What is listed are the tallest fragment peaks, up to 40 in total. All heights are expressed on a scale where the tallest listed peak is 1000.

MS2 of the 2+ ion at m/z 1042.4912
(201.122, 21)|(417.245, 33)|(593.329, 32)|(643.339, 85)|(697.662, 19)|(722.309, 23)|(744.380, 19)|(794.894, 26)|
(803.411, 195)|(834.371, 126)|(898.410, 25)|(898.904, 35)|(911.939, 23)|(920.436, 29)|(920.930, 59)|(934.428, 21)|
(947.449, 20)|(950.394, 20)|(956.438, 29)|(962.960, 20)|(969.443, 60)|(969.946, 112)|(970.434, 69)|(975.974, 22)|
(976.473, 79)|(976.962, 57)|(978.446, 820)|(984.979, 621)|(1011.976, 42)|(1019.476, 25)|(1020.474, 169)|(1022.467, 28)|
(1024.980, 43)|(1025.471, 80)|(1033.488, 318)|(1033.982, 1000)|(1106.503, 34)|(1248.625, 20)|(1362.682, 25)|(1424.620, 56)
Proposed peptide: DFSESRNNRFSTPEQAAK (confident, 99%)
Mods: none | Bond coverage: 11 of 17 | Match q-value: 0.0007 | Protein match: Heterogeneous nuclear ribonucleoprotein L (Hnrnpl, Q8R081) | Protein positions: 473-490 | Organism: Mus musculus | Neutral mass: 2082.968 Da
Marked peaks:
(201.122, 21) y2-NH3|(417.245, 33) y4|(593.329, 32) n/a|(643.339, 85) y6|(697.662, 19) n/a|(722.309, 23) b6|(744.380, 19) y7|(794.894, 26) y14-NH3^2+|
(803.411, 195) y14^2+|(834.371, 126) b14^2+|(898.410, 25) b15^2+|(898.904, 35) b15^2+ isotope|(911.939, 23) n/a|(920.436, 29) n/a|(920.930, 59) n/a|(934.428, 21) n/a|
(947.449, 20) n/a|(950.394, 20) b8|(956.438, 29) n/a|(962.960, 20) n/a|(969.443, 60) b17^2+|(969.946, 112) b17^2+ isotope|(970.434, 69) n/a|(975.974, 22) y17-H2O^2+|
(976.473, 79) y17-NH3^2+|(976.962, 57) n/a|(978.446, 820) n/a|(984.979, 621) y17^2+|(1011.976, 42) n/a|(1019.476, 25) n/a|(1020.474, 169) n/a|(1022.467, 28) n/a|
(1024.980, 43) n/a|(1025.471, 80) n/a|(1033.488, 318) parent-H2O^2+|(1033.982, 1000) parent-NH3^2+|(1106.503, 34) b9|(1248.625, 20) y11|(1362.682, 25) y12|(1424.620, 56) b12-NH3

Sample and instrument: Species of origin: Mus musculus. NP40 lysis; anti-ARAF immunoprecipitation with protein-A magnetic beads; on-bead trypsin/LysC digestion; C18 StageTip desalting; nanoLC on a 50 cm C18 column; Q Exactive HF-X, data-dependent top-20 HCD, label-free. Conditions of this sample: strain: NRAS-mutated mouse melanoma cells; material: cultured melanoma cells; medium: HAM F-12 with 10% fetal bovine serum; extract: anti-ARAF immunoprecipitation, on-bead tryptic digest. Protein digestion was performed with trypsin. Instrument: Q Exactive HF-X, HCD.